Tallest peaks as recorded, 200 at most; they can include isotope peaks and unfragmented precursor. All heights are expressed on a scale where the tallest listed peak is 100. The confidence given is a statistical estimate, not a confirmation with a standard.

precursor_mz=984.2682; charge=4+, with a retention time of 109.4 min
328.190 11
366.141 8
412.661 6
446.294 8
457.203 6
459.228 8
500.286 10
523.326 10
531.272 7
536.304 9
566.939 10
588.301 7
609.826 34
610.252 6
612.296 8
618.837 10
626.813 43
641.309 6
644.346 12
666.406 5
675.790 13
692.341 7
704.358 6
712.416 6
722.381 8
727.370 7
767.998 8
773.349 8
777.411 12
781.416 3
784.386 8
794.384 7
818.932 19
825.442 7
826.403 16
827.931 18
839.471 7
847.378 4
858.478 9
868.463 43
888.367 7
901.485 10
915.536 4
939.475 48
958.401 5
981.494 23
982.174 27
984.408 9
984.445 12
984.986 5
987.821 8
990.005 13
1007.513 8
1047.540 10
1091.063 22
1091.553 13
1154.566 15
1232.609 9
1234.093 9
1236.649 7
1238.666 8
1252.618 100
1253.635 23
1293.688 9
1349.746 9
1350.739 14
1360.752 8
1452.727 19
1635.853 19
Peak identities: 536.304 = y4, 1252.618 = y10, 626.813 = y10^2+, 1452.727 = y12 +SL, 818.932 = y14^2+ +IA, 868.463 = y15^2+ +V, 1047.540 = y19^2+, 1091.063 = y20^2+ +S, 641.309 = b6, 826.403 = b8 +GQ, 939.475 = b9 +I, 1236.649 = b12 +PTV, 1349.746 = b13 +I
Peptide call: LPDSDIGQIPTVIFGTVSGMIGVIASLPQEQYAFLEK
ID confidence: highly likely, 90%
Other candidates: none in contention
Modifications: none | Molecular formula: C180H285N41O55S | Calculated mass: 3933.0485 Da | Explained intensity: 38% | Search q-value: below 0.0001 | Observed mass: 3933.044 Da | Residues whose order the peaks leave open: L1-I6, G7-Q8, P10-V12, F14-V17, G19-G22, I24-A25, S26-L27, P28-A33, F34-K37

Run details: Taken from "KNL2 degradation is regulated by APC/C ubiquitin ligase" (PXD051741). Sampled organism(s): Arabidopsis thaliana. Conditions of this sample: extract: IgG bead affinity purification, in-gel tryptic digest. The protease here was trypsin. The measurements were made on maXis.